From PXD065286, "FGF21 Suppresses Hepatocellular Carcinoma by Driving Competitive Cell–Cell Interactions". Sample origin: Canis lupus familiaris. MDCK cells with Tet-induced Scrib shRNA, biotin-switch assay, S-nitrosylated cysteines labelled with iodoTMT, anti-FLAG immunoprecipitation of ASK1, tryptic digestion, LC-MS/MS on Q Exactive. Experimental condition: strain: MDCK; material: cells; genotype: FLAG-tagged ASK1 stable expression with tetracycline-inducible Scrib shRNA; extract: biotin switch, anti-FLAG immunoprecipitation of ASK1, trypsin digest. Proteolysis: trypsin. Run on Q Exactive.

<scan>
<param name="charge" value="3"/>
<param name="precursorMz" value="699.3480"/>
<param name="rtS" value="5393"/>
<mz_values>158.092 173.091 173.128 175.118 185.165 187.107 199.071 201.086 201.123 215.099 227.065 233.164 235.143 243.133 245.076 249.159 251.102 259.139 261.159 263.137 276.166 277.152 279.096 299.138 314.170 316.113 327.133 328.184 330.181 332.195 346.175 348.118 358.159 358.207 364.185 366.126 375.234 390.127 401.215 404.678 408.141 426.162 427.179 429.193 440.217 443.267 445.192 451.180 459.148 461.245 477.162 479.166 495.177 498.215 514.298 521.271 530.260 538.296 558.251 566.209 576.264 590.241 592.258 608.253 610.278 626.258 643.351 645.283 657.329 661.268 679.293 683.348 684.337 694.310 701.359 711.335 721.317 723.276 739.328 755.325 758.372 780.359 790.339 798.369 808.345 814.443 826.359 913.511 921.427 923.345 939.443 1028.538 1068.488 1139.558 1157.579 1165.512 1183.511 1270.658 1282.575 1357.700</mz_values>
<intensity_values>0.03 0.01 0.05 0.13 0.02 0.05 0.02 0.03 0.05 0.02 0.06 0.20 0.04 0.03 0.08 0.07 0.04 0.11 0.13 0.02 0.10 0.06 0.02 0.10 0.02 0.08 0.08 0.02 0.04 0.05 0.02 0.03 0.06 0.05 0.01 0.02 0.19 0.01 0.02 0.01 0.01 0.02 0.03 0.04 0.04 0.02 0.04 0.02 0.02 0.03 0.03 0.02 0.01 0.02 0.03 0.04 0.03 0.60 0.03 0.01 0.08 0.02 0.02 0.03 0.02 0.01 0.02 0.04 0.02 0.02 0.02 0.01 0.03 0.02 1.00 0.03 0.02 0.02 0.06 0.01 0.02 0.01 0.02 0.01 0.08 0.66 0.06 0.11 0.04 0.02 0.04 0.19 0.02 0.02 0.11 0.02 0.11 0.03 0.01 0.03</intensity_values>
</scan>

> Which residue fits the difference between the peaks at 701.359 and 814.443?
Spacing 113.084 -> leucine or isoleucine (L/I), residue mass 113.084.

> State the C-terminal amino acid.
R (arginine).

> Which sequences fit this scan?
- FLAEDYSLEDVLYYVTR - confident, 99%

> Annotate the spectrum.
[(158.092, "y1-NH3"), (173.091, "internal AE-CO"), (173.128, "internal SL-CO"), (175.118, "y1"), (201.086, "internal AE"), (201.123, "internal SL"), (227.065, "internal ED-H2O"), (233.164, "a2"), (235.143, "internal YV-CO"), (243.133, "internal LE"), (245.076, "internal ED"), (249.159, "internal LY-CO"), (251.102, "internal YS"), (259.139, "y2-NH3"), (261.159, "b2"), (263.137, "internal YV"), (276.166, "y2"), (277.152, "internal LY"), (279.096, "internal DY"), (299.138, "internal YY-CO"), (314.170, "internal LAE"), (316.113, "internal AED"), (327.133, "internal YY"), (328.184, "internal DVL"), (332.195, "b3"), (346.175, "internal YSL-H2O"), (348.118, "internal DYS-H2O"), (358.159, "internal LED"), (358.207, "y3-NH3"), (364.185, "internal YSL"), (366.126, "internal DYS"), (375.234, "y3"), (390.127, "internal EDY-H2O"), (408.141, "internal EDY"), (429.193, "internal LAED"), (440.217, "internal LYY"), (445.192, "internal SLED"), (521.271, "y4-NH3"), (538.296, "y4"), (558.251, "b5-H2O"), (576.264, "b5"), (683.348, "y5-H2O"), (684.337, "y5-NH3"), (701.359, "y5"), (711.335, "a6"), (721.317, "b6-H2O"), (739.328, "b6"), (798.369, "a7"), (808.345, "b7-H2O"), (814.443, "y6"), (826.359, "b7"), (913.511, "y7"), (921.427, "b8-H2O"), (939.443, "b8"), (1028.538, "y8"), (1068.488, "b9"), (1139.558, "y9-H2O"), (1157.579, "y9"), (1183.511, "b10"), (1270.658, "y10"), (1282.575, "b11"), (1357.700, "y11")]

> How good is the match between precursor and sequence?
The calculated m/z equals 699.3456; accordingly, the error equals +3.4 ppm.